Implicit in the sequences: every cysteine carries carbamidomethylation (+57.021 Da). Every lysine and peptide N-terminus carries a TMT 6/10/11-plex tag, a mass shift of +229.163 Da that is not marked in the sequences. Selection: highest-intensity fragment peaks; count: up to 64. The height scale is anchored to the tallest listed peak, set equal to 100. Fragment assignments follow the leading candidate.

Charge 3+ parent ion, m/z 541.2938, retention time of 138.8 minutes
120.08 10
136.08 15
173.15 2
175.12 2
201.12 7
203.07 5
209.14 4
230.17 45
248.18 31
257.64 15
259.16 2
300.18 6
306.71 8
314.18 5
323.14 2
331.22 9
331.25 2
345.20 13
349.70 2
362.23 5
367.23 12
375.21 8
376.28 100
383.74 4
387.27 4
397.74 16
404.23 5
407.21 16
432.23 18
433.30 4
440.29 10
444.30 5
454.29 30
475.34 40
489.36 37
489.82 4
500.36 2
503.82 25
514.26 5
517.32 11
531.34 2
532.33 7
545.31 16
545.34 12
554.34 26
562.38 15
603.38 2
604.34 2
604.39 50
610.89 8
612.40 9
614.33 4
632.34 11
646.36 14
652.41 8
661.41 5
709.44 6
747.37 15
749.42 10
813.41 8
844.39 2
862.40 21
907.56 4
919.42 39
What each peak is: {"int(SL)": 201.12, "int(SD)": 203.07, "intact tag": 230.17, "b1+": 345.20, "y1+": 376.28, "a2+": 404.23, "b2+": 432.23, "y2+": 489.36, "a3+": 517.32, "b3+": 545.31, "y3+": 604.39, "b4-H2O+": 614.33, "b4+": 632.34, "b5+": 747.37, "b6-H2O+": 844.39, "b6+": 862.40, "b7+": 919.42}
Top candidate: DSLSDDGVDLK
Certainty: high, 99%
Modifications: only the fixed ones
Calculated monoisotopic mass: 1620.8612 Da
Explained intensity: 47%
From protein: Tyrosine-protein kinase Lyn (LYN, P07948)
Observed mass: 1620.860 Da

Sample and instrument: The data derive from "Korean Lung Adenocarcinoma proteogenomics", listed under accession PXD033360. Organism(s): Homo sapiens. Enzyme: trypsin. MS instrument: Q Exactive | fragmentation: HCD.